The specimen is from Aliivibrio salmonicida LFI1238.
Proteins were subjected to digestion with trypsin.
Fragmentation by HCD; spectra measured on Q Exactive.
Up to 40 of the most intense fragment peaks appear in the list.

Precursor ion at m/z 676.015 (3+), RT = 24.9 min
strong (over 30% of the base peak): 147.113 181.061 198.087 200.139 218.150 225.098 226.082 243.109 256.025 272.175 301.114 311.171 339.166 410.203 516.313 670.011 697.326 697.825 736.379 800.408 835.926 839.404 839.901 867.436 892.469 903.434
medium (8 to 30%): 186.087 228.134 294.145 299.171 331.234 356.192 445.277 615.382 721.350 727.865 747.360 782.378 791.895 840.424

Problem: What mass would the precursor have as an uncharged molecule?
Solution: The expression (m/z − 1.00728) × 3 evaluates to 2025.023 Da.

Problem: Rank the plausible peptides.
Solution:
1. QNLAQQERDAEQVANIAK (99%)

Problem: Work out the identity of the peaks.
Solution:
- 147.113: y1
- 186.087: internal AN
- 200.139: y2-H2O
- 218.150: y2
- 225.098: b2-H2O
- 226.082: b2-NH3
- 228.134: internal NL
- 243.109: b2
- 299.171: internal NLA
- 331.234: y3
- 339.166: b3-NH3
- 356.192: b3
- 410.203: b4-NH3
- 445.277: y4
- 516.313: y5
- 615.382: y6
- 670.011: precursor-H2O³⁺
- 697.326: b12-H2O²⁺
- 697.825: b12-H2O²⁺ iso1
- 727.865: y13-NH3²⁺
- 736.379: y13²⁺
- 782.378: b14-H2O²⁺
- 791.895: y14-NH3²⁺
- 800.408: y14²⁺
- 835.926: y15²⁺
- 839.404: b15-H2O²⁺
- 839.901: b15-H2O²⁺ iso1
- 892.469: y16²⁺

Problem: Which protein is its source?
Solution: Transketolase (tktA, B6ERE1), residues 520 to 537.

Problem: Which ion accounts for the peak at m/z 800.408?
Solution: mz=800.408; ion=y14²⁺; description=the last 14 residues (QQERDAEQVANIAK), charge 2+

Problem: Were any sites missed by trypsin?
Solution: The count is 1, after R8.